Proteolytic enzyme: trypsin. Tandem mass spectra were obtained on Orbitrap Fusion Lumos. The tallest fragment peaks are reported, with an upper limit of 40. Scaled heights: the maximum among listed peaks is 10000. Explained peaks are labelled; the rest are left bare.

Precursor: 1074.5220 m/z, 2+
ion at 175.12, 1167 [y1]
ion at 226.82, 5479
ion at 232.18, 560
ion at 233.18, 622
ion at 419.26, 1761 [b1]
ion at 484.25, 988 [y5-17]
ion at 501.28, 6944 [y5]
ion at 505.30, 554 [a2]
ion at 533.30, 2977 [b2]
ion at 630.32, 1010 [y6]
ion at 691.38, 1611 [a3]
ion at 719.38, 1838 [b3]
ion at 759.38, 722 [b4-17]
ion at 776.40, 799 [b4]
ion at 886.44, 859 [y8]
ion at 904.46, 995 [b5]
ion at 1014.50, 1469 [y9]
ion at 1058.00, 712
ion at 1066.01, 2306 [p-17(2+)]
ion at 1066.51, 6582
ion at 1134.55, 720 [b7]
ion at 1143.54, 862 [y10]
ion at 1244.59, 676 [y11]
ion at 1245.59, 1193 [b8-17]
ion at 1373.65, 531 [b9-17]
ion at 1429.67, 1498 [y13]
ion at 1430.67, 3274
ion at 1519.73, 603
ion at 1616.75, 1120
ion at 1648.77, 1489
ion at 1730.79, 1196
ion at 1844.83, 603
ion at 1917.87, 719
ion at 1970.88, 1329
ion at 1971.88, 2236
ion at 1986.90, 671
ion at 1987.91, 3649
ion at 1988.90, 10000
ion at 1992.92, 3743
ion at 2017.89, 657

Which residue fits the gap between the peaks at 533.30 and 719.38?
The gap amounts to 186.08; the matching residue is tryptophan (W) at residue mass 186.08.

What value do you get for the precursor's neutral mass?
2147.029 Da, i.e. (m/z − 1.00728) × 2.

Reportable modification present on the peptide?
Yes; a TMTpro tag on the N-terminus.

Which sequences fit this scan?
* [TMTpro]-NNWGQTEQQQEPSAAR: 99%

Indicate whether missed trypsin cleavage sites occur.
None present.

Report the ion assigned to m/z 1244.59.
m/z 1244.59 is labelled y11, which refers to the last 11 residues (TEQQQEPSAAR), charge 1+.